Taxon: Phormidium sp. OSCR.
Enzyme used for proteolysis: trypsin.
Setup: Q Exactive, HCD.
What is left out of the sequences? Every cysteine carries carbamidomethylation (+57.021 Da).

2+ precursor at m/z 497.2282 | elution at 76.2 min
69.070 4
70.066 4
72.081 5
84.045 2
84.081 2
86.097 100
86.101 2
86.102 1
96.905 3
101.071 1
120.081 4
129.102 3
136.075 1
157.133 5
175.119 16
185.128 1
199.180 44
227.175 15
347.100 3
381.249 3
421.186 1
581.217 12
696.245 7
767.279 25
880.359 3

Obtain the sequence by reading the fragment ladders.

For the precursor at m/z 497.2282 in charge state 2+, the neutral mass is 992.442 Da.

y series, read from the C-terminus, beginning at water plus a proton (19.018):
y1 175.119: +156.101 = R
y3 421.186: +246.067 = a gap that may be D + M (this step gives no order)
y4 581.217: +160.031 = C(+57.02)
y5 696.245: +115.028 = D
y6 767.279: +71.034 = A
y7 880.359: +113.080 = L/I
What is left from the last y ion to MH+: 113.09 = L/I

Reading, N- to C-terminus: LLADC<gap 246.067>R (unresolved stretches are given as masses). Mass does not tell L from I, so L stands for either.

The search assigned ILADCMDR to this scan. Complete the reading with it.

246.067: MD, 246.067 by calculation
The whole peptide comes to 992.442 Da, against 992.442 measured.

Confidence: 99%
Annotation: y1 +R 175.119 | y3 +MD 421.186 | y4 +C 581.217 | y5 +D 696.245 | y6 +A 767.279 | y7 +L 880.359 | b2 +IL 227.175 | a2 199.180 | internal-LA-CO 157.133 | internal-LA 185.128 | internal-ADC 347.100 | Imm-L/I 86.097